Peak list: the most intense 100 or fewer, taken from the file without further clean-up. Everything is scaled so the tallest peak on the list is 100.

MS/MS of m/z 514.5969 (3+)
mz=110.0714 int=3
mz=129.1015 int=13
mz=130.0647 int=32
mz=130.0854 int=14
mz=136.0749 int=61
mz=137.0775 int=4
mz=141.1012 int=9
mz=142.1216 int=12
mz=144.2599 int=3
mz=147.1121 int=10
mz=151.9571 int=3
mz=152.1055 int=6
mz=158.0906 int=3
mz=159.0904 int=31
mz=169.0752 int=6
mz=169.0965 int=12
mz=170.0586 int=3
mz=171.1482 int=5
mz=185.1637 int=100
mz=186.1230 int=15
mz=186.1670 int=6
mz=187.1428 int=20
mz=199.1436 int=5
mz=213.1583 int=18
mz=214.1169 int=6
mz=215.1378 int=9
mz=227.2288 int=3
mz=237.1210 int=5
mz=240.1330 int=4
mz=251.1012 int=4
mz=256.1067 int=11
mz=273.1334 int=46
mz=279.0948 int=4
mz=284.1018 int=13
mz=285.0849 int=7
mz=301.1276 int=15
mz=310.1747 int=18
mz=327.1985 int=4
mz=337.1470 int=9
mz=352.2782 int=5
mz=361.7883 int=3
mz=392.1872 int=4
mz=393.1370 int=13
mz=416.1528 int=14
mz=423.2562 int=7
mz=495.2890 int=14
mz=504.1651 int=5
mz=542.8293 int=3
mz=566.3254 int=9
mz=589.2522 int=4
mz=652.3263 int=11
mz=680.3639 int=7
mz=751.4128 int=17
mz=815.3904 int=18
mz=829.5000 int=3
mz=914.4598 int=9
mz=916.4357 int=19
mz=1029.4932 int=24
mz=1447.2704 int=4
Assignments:
147.1121 → y1 +K
310.1747 → y2 +Y
495.2890 → y3 +K(+57.02)
566.3254 → y4 +A
680.3639 → y5 +N
751.4128 → y6 +A
914.4598 → y7 +Y
1029.4932 → y8 +D
213.1583 → b2 +LV
327.1985 → b3 +N
129.1015 → y1-H2O
130.0854 → y1-NH3
185.1637 → a2
186.1230 → VN-CO internal
214.1169 → VN internal
251.1012 → DY-CO internal
273.1334 → NW-CO internal
279.0948 → DY internal
301.1276 → NW internal
416.1528 → NWD internal
136.0749 → Y immonium
159.0904 → W immonium
137.0775 → Y immonium isotope
186.1670 → a2 isotope
Potential peptides:
1) LVNWDYANAK(+57.02)YK, likely

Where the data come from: The proteins were cleaved with trypsin. Acquisition was done on Q Exactive. Multiply charged fragments may be listed at their singly charged m/z, since the data were charge-deconvoluted.